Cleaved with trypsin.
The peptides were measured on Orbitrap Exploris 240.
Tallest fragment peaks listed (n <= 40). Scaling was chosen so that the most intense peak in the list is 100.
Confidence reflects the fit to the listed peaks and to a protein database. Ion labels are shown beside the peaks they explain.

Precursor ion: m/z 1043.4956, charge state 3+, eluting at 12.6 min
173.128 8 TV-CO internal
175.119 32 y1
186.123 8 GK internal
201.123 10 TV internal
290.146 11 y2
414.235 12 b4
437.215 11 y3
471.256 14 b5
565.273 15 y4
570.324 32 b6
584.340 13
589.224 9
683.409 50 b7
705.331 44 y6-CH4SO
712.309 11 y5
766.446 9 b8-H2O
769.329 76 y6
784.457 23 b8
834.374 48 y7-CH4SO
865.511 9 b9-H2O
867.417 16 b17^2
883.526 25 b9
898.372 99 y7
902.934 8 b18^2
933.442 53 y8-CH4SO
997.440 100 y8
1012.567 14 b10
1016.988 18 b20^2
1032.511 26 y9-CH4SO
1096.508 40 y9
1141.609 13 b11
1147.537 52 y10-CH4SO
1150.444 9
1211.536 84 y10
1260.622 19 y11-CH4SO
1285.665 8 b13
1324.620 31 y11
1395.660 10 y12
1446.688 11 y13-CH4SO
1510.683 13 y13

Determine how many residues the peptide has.
29 amino acid residues.

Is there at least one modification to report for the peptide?
Yes, the peptide has oxidation on M25.

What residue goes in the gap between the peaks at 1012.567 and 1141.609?
Gap: 129.042 | Match: glutamate (E) | Residue mass: 129.043

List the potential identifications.
  VGKEGVITVEEGSGFEDALDVVEGM(ox)QFDR (very high)

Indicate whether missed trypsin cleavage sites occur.
Missed cleavages: 1; C-terminal to K3.

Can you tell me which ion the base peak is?
mz=997.440; ion=y8; description=the last 8 residues (VEGMQFDR), charge 1+

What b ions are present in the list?
b4, b5, b6, b7, b8, b9, b10, b11, b13, b17, b18 and b20.